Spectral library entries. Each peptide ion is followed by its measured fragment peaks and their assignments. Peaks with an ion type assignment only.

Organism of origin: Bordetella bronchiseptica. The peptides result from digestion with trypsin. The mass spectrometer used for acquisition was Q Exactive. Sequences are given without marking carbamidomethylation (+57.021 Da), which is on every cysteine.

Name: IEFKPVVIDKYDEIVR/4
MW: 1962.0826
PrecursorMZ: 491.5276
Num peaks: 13
102.055 27 imm. E
120.081 100 imm. F
136.076 37 imm. Y
175.119 48 y1
215.138 37 a2
274.189 13 y2
296.196 23 int(PVV)
387.271 15 y3
516.314 15 y4
631.335 33 y5
794.400 38 y6
1037.530 24 y8
1150.630 14 y9
Match probability: 99%

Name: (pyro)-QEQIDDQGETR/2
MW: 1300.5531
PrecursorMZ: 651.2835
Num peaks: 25
101.072 61 imm. Q
102.056 4 imm. E
158.093 19 y1-17
175.119 33 y1
186.088 9 int(QG)
213.087 22 a2
214.155 7 int(QI-28)
223.071 6 b2-18
240.098 7 int(EQ-18)
241.082 40 b2
242.150 4 int(QI)
258.108 20 int(EQ)
259.143 5 y2-17
276.167 34 y2
341.145 8 a3
351.131 9 b3-18
369.141 100 b3
462.231 24 y4
572.278 4 y5-18
573.265 16 y5-17
590.289 34 y5
705.316 35 y6
802.333 6 y7-18
820.343 78 y7
933.426 22 y8
Match probability: 99%

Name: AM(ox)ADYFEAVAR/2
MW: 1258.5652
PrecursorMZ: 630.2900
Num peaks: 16
102.055 13 imm. E
112.087 15 imm. R-17
120.081 62 imm. F
136.076 65 imm. Y
155.081 48 b2-64
158.092 26 y1-17
175.119 100 y1
219.079 71 b2
226.118 16 b3-64
246.156 20 y2
416.260 25 y4
545.306 23 y5
692.371 42 y6
855.431 47 y7
970.455 32 y8
1041.498 71 y9
Match probability: 99%

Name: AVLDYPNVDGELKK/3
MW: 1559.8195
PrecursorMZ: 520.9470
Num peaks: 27
102.055 3 imm. E
129.102 51 y1-18
130.087 7 y1-17
136.076 78 imm. Y
143.118 100 a2
147.112 12 y1
171.112 28 b2
184.108 5 int(PN-28)
201.123 9 int(LD-28)
212.103 21 int(PN)
229.118 15 int(LD)
242.187 8 int(LK)
257.197 3 y2-18
275.207 5 y2
302.097 7 int(DGE)
311.171 7 int(PNV)
328.187 2 int(VLD)
388.291 5 y3
426.197 5 int(PNVD)
500.277 5 y9^2
574.354 13 y5
612.261 4 int(PNVDGE)
689.380 11 y6
788.451 7 y7
855.421 3 b8-17
902.496 9 y8
999.544 20 y9
Match probability: 99%